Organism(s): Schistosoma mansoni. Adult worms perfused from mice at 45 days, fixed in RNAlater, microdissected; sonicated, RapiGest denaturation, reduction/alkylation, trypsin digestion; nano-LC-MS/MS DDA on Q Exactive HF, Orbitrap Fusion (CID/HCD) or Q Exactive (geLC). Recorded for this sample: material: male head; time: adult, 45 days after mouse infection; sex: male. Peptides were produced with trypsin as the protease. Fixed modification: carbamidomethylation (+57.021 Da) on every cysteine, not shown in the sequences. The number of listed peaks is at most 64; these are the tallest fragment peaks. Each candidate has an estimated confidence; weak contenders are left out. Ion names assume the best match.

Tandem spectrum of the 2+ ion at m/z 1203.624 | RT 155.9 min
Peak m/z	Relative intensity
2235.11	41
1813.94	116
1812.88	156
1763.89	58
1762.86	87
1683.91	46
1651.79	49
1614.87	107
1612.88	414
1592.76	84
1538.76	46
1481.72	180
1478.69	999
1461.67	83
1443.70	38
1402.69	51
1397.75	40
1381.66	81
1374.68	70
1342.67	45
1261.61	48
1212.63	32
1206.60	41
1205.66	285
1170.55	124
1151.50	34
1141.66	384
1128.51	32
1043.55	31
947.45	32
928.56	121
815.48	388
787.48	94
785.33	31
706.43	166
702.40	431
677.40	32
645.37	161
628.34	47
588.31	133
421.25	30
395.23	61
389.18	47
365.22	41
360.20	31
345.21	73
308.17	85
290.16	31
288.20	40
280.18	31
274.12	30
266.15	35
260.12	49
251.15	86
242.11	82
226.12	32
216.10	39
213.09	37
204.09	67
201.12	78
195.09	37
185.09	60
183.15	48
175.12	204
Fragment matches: y_1 at 175.12; y_3 at 360.20; y_5 at 588.31; y_10 at 1170.55; y_12 at 1381.66; y_13 at 1478.69; b_4 at 395.23; b_6 at 645.37; b_7 at 702.40; b_8 at 815.48; b_9 at 928.56; y_13-NH3 at 1461.67; b_6-NH3 at 628.34; b_20-H2O++ at 1043.55; internal-HG at 195.09; internal-PQ at 226.12; internal-IH at 251.15; internal-GIH at 308.17; internal-LGIH at 421.25
Candidate: [-17.0265]-QLLGIHGLLPPNPQNQDVEGQR, probable, 90%
Modified residues: cyclisation to pyroglutamate on the N-terminus
Formula: C105H168N32O33
Calculated mass: 2405.2452 Da
Cleavages seen: 10 of 21
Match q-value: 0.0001
Protein's organism: Schistosoma mansoni